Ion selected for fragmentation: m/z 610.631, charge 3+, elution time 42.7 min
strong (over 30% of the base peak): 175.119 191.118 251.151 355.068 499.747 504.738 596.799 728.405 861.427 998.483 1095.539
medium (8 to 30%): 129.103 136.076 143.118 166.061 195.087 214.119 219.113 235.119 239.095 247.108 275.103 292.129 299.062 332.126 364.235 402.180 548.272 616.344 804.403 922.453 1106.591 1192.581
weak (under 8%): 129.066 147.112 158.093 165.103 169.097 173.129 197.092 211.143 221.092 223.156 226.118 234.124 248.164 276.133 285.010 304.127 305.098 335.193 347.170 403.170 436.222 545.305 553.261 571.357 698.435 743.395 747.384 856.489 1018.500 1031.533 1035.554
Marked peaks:
int(GA): 129.07
immonium Y: 136.08
y(1)-NH3: 158.09
int(AP): 169.10
y(1): 175.12
a(2): 191.12
int(HG): 195.09
b(2): 219.11
int(YG): 221.09
int(GAP): 226.12
int(PH): 235.12
int(FQ): 276.13
int(QY): 292.13
b(3): 347.17
y(10)^2+: 499.75
b(10)-H2O^2+: 504.74
y(5): 545.31
y(11)^2+: 548.27
y(12)^2+: 596.80
y(6): 616.34
y(7): 747.38
y(8): 804.40
y(9): 861.43
y(10): 998.48
y(11): 1095.54
y(12): 1192.58
Suggested sequence: AFQYGAPPHGGMAAGIER (almost certain)
Elemental formula: C81H120N24O23S
Monoisotopic mass: 1828.8679 Da
Cleavages seen: 11 of 17
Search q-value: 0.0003
Observed mass: 1828.871 Da

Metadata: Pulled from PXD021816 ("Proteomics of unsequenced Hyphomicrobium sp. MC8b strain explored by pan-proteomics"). The specimen is from Hyphomicrobium sp. MC8b. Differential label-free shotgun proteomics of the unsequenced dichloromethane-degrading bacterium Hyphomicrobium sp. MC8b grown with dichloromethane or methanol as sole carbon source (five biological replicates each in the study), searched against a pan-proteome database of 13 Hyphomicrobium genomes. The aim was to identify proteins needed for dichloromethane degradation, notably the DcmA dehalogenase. Experimental condition: strain: MC8b; material: cells; medium: mineral minimal medium; time: exponential phase; genome: PRJEB40967. The proteins underwent trypsin digestion. Instrument = Q Exactive HF.